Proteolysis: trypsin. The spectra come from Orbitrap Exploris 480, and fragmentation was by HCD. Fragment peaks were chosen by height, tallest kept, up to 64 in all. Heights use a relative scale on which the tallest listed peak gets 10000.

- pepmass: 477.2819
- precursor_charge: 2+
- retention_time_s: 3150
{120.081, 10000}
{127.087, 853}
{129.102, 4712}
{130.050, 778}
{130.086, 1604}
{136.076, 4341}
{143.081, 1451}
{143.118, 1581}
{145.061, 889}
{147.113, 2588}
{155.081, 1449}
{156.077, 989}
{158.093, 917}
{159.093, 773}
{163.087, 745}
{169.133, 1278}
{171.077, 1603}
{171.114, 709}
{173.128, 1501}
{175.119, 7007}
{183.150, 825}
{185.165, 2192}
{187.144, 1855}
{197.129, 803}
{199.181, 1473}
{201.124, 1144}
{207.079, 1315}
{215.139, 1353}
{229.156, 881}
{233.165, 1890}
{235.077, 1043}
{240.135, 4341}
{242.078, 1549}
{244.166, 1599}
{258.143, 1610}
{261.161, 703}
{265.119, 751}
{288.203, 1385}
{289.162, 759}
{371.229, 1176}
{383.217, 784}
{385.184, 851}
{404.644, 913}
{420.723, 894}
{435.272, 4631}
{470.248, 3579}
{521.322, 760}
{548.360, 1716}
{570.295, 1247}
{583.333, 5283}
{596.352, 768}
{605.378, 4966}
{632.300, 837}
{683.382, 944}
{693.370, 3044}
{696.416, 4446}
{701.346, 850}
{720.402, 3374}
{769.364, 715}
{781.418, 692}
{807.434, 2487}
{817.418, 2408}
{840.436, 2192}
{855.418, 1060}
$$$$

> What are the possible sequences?
[Carbamyl]-TIITVAHR
Probability correct: 90%
Lower-ranked matches: none

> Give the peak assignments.
175.119 y1, 583.333 y5, 696.416 y6, 240.135 b2-18, 258.143 b2, 371.229 b3, 158.093 y1-17, 145.061 b1, 383.217 y3

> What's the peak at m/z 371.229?
The annotation at m/z 371.229 is b3, which stands for the first 3 residues (TII), charge 1+.

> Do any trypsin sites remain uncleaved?
No.

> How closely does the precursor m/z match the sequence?
Error in ppm: +4.0 (calculated m/z 477.2800).

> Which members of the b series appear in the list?
b1, b2 and b3.